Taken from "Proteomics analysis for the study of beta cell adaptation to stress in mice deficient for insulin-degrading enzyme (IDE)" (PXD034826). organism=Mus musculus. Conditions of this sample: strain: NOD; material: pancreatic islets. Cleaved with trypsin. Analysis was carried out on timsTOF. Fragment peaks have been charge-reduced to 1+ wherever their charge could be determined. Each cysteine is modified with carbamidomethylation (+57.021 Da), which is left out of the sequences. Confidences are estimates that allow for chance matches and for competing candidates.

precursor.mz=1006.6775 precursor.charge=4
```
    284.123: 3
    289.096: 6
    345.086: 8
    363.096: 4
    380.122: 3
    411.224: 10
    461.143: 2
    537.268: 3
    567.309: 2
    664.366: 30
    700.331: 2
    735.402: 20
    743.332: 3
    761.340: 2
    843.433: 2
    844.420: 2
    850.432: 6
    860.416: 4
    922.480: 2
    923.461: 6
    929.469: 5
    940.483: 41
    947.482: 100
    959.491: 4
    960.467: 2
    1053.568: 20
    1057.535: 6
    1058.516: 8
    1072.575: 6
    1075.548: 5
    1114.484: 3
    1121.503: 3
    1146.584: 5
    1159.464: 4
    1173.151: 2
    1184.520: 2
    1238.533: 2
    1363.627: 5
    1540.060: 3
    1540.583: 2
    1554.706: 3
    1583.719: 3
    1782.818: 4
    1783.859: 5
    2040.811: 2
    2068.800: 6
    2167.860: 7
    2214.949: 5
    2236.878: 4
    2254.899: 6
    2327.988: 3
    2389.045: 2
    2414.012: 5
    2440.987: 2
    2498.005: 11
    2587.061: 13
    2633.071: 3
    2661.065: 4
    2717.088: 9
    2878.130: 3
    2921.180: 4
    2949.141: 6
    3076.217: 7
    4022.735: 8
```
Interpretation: DSCQGDSGGPVVCNGELQGIVSWGYGCAQPDAPGVYTK + a calcium ion in place of two protons (+37.947 Da) (site open)
Conf.: 0.40
Other candidates: nothing close
Measured neutral mass: 4022.681 Da
Fragment annotation:
284.123,PDA internal
289.096,CQ internal
345.086,b3-H2O
363.096,b3
411.224,y3
461.143,CQGD internal
537.268,PDAPGV internal
567.309,y5
664.366,y6
735.402,y7
850.432,y8
929.469,y9-H2O
947.482,y9
1057.535,y10-H2O
1058.516,y10-NH3
1075.548,y10
1146.584,y11
1159.464,b12
1363.627,y13
1583.719,y15
2040.811,a20
2068.800,b20
2167.860,b21
2236.878,b22-H2O
2254.899,b22
2440.987,b23
2498.005,b24
2633.071,a25
2661.065,b25
2878.130,b27
2949.141,b28